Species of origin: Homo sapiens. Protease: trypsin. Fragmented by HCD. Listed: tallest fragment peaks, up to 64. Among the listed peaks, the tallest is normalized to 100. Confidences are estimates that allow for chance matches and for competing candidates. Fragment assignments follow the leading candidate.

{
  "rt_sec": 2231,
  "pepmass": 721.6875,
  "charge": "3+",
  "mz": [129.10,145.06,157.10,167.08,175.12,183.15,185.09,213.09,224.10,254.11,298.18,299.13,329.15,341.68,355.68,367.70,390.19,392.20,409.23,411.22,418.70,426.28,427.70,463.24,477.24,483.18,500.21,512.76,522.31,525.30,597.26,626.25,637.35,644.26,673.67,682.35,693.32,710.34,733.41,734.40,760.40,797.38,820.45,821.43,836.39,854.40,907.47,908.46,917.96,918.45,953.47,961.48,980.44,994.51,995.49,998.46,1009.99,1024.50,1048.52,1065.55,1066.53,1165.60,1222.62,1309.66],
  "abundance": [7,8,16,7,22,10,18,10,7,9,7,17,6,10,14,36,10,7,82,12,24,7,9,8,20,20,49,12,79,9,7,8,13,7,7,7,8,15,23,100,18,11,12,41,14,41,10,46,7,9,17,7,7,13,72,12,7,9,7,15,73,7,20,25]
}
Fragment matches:
  129.10 internal GV-CO
  145.06 b(2)
  157.10 internal GV
  167.08 internal SP-H2O
  175.12 y(1)
  185.09 internal SP
  213.09 internal PN[Deamidated]
  224.10 b(3)-H2O
  298.18 internal PLS
  329.15 b(4)
  367.70 y(6)(2+)
  392.20 y(3)-NH3
  409.23 y(3)
  411.22 y(7)(2+)
  500.21 internal PSSGGN
  522.31 y(4)
  525.30 internal PLSGVA
  626.25 b(8)-H2O
  637.35 y(5)
  644.26 b(8)
  673.67 y(21)(3+)
  734.40 y(6)
  760.40 y(15)(2+)
  821.43 y(7)
  836.39 b(10)-H2O
  854.40 b(10)
  908.46 y(8)
  917.96 y(19)(2+)
  961.48 y(20)(2+)
  980.44 b(12)-H2O
  995.49 y(9)
  998.46 b(12)
  1009.99 y(21)(2+)
  1048.52 y(10)-H2O
  1066.53 y(10)
  1165.60 y(11)
  1222.62 y(12)
Possible sequences:
* GSPSSGGNPLSGVASSSPN[Deamidated]LPHR | 99%
Modified residues: deamidation on N19
Elemental formula: C89H143N29O34
Calculated mass: 2162.0352 Da
Precursor mass error: +2.5 ppm
Protein match: Phosphatidylinositol polyphosphate 5-phosphatase type IV (INPP5E, Q9NRR6)
Position in protein: 152-174
Species: Homo sapiens
Neutral mass: 2162.041 Da